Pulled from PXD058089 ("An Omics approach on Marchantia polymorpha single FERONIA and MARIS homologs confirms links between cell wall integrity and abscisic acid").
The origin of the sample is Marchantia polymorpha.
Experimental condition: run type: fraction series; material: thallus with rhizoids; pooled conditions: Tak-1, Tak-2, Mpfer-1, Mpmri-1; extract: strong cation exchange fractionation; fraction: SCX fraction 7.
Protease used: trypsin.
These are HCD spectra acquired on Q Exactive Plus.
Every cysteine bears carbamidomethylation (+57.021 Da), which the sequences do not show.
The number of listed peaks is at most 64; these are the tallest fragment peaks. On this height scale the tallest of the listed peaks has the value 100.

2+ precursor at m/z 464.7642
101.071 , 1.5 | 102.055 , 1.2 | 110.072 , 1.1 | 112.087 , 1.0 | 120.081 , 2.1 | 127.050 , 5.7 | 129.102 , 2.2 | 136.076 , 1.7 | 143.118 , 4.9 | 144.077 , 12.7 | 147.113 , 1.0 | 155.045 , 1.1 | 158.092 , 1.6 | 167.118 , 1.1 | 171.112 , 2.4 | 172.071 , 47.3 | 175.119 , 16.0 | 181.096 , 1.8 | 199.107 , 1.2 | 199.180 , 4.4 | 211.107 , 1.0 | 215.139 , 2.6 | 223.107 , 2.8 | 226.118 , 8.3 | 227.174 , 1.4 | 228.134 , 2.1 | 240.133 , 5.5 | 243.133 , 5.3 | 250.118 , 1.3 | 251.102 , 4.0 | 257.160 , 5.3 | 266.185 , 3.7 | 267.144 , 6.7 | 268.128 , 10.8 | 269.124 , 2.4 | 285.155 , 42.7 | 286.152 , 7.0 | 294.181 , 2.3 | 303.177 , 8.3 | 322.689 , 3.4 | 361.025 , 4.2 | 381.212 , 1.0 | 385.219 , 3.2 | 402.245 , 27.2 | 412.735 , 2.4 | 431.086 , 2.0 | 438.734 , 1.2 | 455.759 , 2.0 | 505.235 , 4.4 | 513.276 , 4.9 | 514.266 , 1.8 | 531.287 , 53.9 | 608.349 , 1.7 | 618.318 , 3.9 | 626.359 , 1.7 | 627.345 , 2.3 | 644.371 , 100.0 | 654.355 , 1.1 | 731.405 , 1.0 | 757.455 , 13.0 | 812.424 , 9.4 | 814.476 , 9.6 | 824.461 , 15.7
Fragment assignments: 175.119 -> y1; 303.177 -> y2; 402.245 -> y3; 531.287 -> y4; 644.371 -> y5; 322.689 -> y5++; 757.455 -> y6; 814.476 -> y7; 172.071 -> b2; 285.155 -> b3; 158.092 -> y1-NH3; 286.152 -> y2-NH3; 385.219 -> y3-NH3; 513.276 -> y4-H2O; 514.266 -> y4-NH3; 627.345 -> y5-NH3; 155.045 -> b2-NH3; 267.144 -> b3-H2O; 268.128 -> b3-NH3; 381.212 -> b4-NH3; 144.077 -> a2; 257.160 -> a3; 455.759 -> precursor-H2O++; 143.118 -> int. GL-CO; 171.112 -> int. GL; 199.180 -> int. LL-CO; 215.139 -> int. LE-CO; 227.174 -> int. LL; 228.134 -> int. VQ; 243.133 -> int. LE; 101.071 -> immonium Q; 102.055 -> immonium E; 112.087 -> immonium R-NH3
Best hit: NGLLEVQR
Probability: 99%
Competing matches: none found
Molecular formula: C39H69N13O13 | Error: +0.1 ppm | Cleavages seen: 7 of 7 | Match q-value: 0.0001 | Measured neutral mass: 927.514 Da | Order not fixed by the main ion series: none